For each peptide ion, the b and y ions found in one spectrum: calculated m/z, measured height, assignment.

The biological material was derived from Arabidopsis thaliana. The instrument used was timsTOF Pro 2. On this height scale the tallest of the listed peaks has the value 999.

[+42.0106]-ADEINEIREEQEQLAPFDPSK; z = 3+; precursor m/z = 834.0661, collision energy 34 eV
#1 331.198; 436 (y3+)
#2 381.195; 689 (y7++)
#3 471.209; 626 (b4+)
#4 690.346; 823 (y6+)
#5 714.294; 654 (b6+)
#6 749.836; 676 (b12++)
#7 761.383; 865 (y7+)
#8 827.378; 225 (b7+)
#9 870.408; 598 (b14++)
#10 874.467; 851 (y8+)
#11 905.926; 654 (b15++)
#12 958.473; 781 (y16++)
#13 983.479; 204 (b8+)
#14 1002.525; 514 (y9+)
#15 1015.495; 999 (y17++)
#16 1131.568; 190 (y10+)

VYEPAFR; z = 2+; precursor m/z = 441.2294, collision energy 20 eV
#1 263.139; 458 (b2+)
#2 392.182; 850 (b3+)
#3 393.224; 397 (y3+)
#4 490.277; 999 (y4+)
#5 619.320; 738 (y5+)
#6 782.383; 434 (y6+)

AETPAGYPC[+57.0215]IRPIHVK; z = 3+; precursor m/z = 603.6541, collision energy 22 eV
#1 302.135; 677 (b3+)
#2 470.225; 322 (b5+)
#3 593.377; 402 (y5+)
#4 670.369; 342 (y11++)
#5 705.887; 67 (y12++)
#6 754.414; 999 (y13++)
#7 804.938; 369 (y14++)
#8 1119.646; 724 (y9+)

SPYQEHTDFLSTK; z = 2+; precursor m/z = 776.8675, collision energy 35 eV
#1 348.155; 871 (b3+)
#2 448.277; 841 (y4+)
#3 605.257; 729 (b5+)
#4 710.372; 999 (y6+)
#5 742.315; 774 (b6+)
#6 811.420; 917 (y7+)
#7 948.479; 834 (y8+)
#8 958.390; 526 (b8+)
#9 1077.521; 428 (y9+)
#10 1205.580; 158 (y10+)
#11 1218.543; 390 (b10+)

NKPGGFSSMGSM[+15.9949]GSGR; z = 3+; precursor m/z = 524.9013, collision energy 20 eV
#1 399.665; 242 (y8++)
#2 523.229; 999 (y5+)
#3 610.261; 689 (y6+)
#4 665.779; 873 (y14++)
#5 667.283; 592 (y7+)
#6 688.341; 669 (b7+)
#7 775.373; 107 (b8+)
#8 906.414; 291 (b9+)
#9 1050.467; 650 (b11+)

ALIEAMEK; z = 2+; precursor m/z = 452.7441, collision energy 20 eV
#1 298.213; 409 (b3+)
#2 407.196; 489 (y3+)
#3 427.255; 418 (b4+)
#4 478.233; 233 (y4+)
#5 607.276; 497 (y5+)
#6 720.360; 999 (y6+)
#7 833.444; 374 (y7+)

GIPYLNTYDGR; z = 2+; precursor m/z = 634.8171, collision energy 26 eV
#1 347.167; 999 (y3+)
#2 431.229; 98 (b4+)
#3 510.231; 771 (y4+)
#4 725.321; 668 (y6+)
#5 838.405; 994 (y7+)
#6 1001.469; 130 (y8+)
#7 1098.521; 255 (y9+)

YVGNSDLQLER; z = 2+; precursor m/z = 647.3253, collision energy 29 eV
#1 320.160; 999 (b3+)
#2 545.304; 756 (y4+)
#3 658.388; 646 (y5+)
#4 749.346; 621 (b7+)
#5 773.415; 319 (y6+)
#6 860.447; 680 (y7+)
#7 974.490; 781 (y8+)
#8 1031.512; 688 (y9+)
#9 1130.580; 621 (y10+)

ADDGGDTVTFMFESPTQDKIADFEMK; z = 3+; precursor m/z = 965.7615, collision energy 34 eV
#1 359.120; 677 (b4+)
#2 407.196; 375 (y3+)
#3 531.168; 999 (b6+)
#4 548.771; 643 (y9++)
#5 554.264; 485 (y4+)
#6 632.216; 596 (b7+)
#7 669.291; 312 (y5+)
#8 711.850; 677 (y12++)
#9 731.284; 490 (b8+)
#10 755.366; 221 (y13++)
#11 819.888; 504 (y14++)
#12 832.332; 43 (b9+)
#13 893.422; 682 (y15++)
#14 958.942; 490 (y16++)
#15 979.400; 418 (b10+)
#16 981.507; 399 (y8+)
#17 1032.476; 581 (y17++)
#18 1083.000; 807 (y18++)
#19 1110.441; 269 (b11+)
#20 1132.534; 43 (y19++)
#21 1171.510; 432 (b22++)
#22 1183.058; 682 (y20++)
#23 1240.572; 370 (y21++)
#24 1355.107; 970 (y24++)
#25 1375.086; 341 (b25++)

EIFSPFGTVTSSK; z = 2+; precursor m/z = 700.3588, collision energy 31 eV
#1 422.225; 999 (y4+)
#2 477.234; 659 (b4+)
#3 679.362; 725 (y7+)
#4 826.430; 477 (y8+)
#5 923.483; 986 (y9+)
#6 1010.515; 712 (y10+)
#7 1157.584; 575 (y11+)

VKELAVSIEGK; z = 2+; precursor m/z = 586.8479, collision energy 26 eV
#1 357.213; 999 (b3+)
#2 446.261; 548 (y4+)
#3 533.293; 930 (y5+)
#4 632.361; 735 (y6+)
#5 703.398; 676 (y7+)
#6 816.483; 627 (y8+)
#7 945.525; 685 (y9+)

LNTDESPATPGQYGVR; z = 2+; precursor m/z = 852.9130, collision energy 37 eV
#1 329.182; 663 (b3+)
#2 444.209; 514 (b4+)
#3 494.272; 542 (y4+)
#4 573.251; 585 (b5+)
#5 660.284; 485 (b6+)
#6 679.352; 278 (y6+)
#7 776.405; 920 (y7+)
#8 828.373; 557 (b8+)
#9 877.453; 585 (y8+)
#10 929.421; 999 (b9+)
#11 948.490; 400 (y9+)
#12 1045.542; 757 (y10+)
#13 1132.575; 478 (y11+)
#14 1261.617; 549 (y12+)
#15 1530.707; 414 (b15+)